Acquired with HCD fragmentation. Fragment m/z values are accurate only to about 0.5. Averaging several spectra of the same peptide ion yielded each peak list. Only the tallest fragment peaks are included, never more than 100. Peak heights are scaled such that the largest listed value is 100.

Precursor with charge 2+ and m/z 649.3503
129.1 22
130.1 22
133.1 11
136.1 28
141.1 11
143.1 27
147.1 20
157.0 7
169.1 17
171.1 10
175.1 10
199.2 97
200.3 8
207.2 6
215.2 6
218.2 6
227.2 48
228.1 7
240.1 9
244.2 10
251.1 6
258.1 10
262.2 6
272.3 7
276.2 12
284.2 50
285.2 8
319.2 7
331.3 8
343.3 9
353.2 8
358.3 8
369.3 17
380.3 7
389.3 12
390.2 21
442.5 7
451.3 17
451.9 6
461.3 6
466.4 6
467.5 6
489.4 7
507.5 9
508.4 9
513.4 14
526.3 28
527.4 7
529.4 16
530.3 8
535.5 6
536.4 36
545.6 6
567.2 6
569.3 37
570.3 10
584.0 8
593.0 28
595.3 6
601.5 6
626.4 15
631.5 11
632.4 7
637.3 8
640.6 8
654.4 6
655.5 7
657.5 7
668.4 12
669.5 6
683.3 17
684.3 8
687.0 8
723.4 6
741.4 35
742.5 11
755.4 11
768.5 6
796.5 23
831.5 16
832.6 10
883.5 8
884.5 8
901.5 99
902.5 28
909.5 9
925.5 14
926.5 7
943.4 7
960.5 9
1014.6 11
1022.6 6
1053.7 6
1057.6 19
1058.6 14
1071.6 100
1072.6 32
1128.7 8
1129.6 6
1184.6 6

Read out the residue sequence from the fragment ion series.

Precursor at m/z 649.3503 and 2+, hence neutral mass 1296.686 Da.

We read the y series from the C-terminus, starting from water plus a proton (19.018):
y1 147.1: +128.1 = K/Q
y2 276.2: +129.1 = E
y3 389.3: +113.1 = L/I
y4 526.3: +137.0 = H
y5 654.4: +128.1 = K/Q
y6 741.4: +87.0 = S
y? 901.5: +160.1 = maybe C + G; order not shown
y? 1014.6: +113.1 = L/I
y? 1071.6: +57.0 = G
y? 1184.6: +113.0 = L/I
Subtracting the last y ion from MH+: 113.1 = L/I

Reading the b ions from the N-terminus, with a proton (1.007) as the start:
b2 227.2: +226.2 = maybe E + P, or L/I + L/I; order not shown
b3 284.2: +57.0 = G
b? 909.5: +625.3 = unidentified residues
b? 1022.6: +113.1 = L/I
Gap between the last b ion and the whole peptide (MH+, less water): 257.1 = maybe A + W, or E + K/Q, or R + T; order not shown

Putting the steps together: LLGL[160.1]S(K/Q)HLE(K/Q). This is not a full sequence. L = Leu or Ile.

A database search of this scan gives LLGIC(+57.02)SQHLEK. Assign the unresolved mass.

160.1 Da is C(+57.02), whose residues add up to 160.031.
Whole peptide: calculated 1296.686 Da, measured 1296.686.

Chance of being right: 0.99
Explained peaks: 147.1 [y1]; 276.2 [y2]; 389.3 [y3]; 526.3 [y4]; 654.4 [y5]; 741.4 [y6]; 901.5 [y7]; 451.3 [y7++]; 1014.6 [y8]; 1071.6 [y9]; 536.4 [y9++]; 1184.6 [y10]; 593.0 [y10++]; 227.2 [b2]; 284.2 [b3]; 909.5 [b8]; 1022.6 [b9]; 129.1 [y1-H2O]; 258.1 [y2-H2O]; 637.3 [y5-NH3]; 723.4 [y6-H2O]; 626.4 [b6-H2O]; 755.4 [b7-NH3]; 199.2 [a2]; 369.3 [a4]; 527.4 [y4 isotope]; 742.5 [y6 isotope]; 902.5 [y7 isotope]; 1072.6 [y9 isotope]